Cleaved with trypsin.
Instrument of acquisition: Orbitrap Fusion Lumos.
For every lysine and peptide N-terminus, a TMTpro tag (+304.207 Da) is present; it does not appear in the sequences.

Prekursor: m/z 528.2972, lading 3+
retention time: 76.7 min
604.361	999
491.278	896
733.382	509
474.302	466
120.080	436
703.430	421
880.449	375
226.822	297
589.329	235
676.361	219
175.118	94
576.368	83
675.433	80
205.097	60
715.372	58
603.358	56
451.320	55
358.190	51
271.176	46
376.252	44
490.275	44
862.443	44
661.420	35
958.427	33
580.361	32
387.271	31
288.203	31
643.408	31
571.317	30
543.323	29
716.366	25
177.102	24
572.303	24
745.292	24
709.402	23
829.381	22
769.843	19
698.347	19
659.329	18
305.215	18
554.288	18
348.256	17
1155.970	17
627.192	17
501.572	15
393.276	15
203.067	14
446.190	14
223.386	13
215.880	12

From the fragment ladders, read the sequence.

The precursor is at m/z 528.2972, its charge is 3+, and its neutral mass is 1581.870 Da.

The y series is read from the C-terminus and starts from water plus a proton (19.018):
y1 175.118: +156.100 = R
y2 288.203: +113.085 = L/I
y3 387.271: +99.068 = V
y4 474.302: +87.031 = S
y5 589.329: +115.027 = possibly D
y6 676.361: +87.032 = S
y7 733.382: +57.021 = G
y8 880.449: +147.067 = F
MH+ - last y ion: 702.43 = an open gap

b series | from N-terminus | start H+ (1.007):
b1 376.252: +375.245 = A with the terminal +304.21
b2 491.278: +115.026 = D
b3 604.361: +113.083 = L/I
b4 703.430: +99.069 = V

From these steps alone: ADLVFGS[gap 115.027]SVLR. Leu and Ile weigh the same, so both are written L.

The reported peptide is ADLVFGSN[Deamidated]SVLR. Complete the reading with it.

N[Deamidated] weighs 115.027, for the gap of 115.027.
Peptide mass: 1581.869 Da (calculated).

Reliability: 99%
Fragment matches: imm F 120.080, y1 175.118, int(FG-CO) 177.102, int(SN[Deamidated]) 203.067, int(FG) 205.097, y2-NH3 271.176, y2 288.203, whole tag 305.215, a1 348.256, y7-H2O++ 358.190, b1 376.252, y3 387.271, y4 474.302, b2 491.278, y5-H2O 571.317, y5-NH3 572.303, a3 576.368, y5 589.329, b3 604.361, y6-NH3 659.329, a4 675.433, y6 676.361, b4 703.430, y7-H2O 715.372, y7 733.382, y8-H2O 862.443, y8 880.449